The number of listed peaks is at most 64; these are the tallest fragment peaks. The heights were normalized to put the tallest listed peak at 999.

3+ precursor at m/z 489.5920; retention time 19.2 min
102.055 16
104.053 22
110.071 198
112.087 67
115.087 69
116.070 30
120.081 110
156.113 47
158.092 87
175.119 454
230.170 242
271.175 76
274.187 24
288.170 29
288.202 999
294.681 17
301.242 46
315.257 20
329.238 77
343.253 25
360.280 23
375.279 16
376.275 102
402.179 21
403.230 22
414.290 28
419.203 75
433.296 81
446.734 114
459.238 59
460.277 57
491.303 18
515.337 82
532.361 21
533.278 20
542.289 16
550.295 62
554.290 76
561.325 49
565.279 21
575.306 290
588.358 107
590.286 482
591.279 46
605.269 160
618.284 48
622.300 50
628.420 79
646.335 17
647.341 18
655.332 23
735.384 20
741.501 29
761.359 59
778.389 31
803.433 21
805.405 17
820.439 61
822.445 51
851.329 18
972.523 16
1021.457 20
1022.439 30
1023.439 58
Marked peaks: 175.12: y1 +R, 288.20: y2 +I, 403.23: y3 +D, 550.30: y4 +F, 446.73: y7 2+ +ADR, 329.24: b1 +[TMT6plex]-V, 460.28: b2 +M, 575.31: b3 +D, 459.24: b6 2+ +ADR, 590.29: b8 2+ +FD, 158.09: y1-NH3, 271.18: y2-NH3, 301.24: a1, 419.20: internal DRF, 104.05: imm. M, 112.09: imm. R-NH3, 120.08: imm. F, 230.17: tag ion
Putative peptide: [TMT6plex]-VMDADRFDIR - 0.99
Monoisotopic mass: 1465.7550 Da
Bond coverage: 7 of 9
Protein match: Catalase-peroxidase (katG, A0A3T1CFQ5)
Location: 723-732
Species: Qipengyuania flava
Measured neutral mass: 1465.754 Da
Stretches of unproven order: A4-R6

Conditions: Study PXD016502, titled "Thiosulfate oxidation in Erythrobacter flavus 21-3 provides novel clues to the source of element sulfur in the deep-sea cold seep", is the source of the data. This one is from Qipengyuania flava. Experimental condition: strain: 21-3; genome: CP032228; material: cells; genotype: wild type; medium: 2216E marine broth in artificial seawater. Protease used: trypsin. Fragment spectra were generated by HCD and measured on Q Exactive Plus.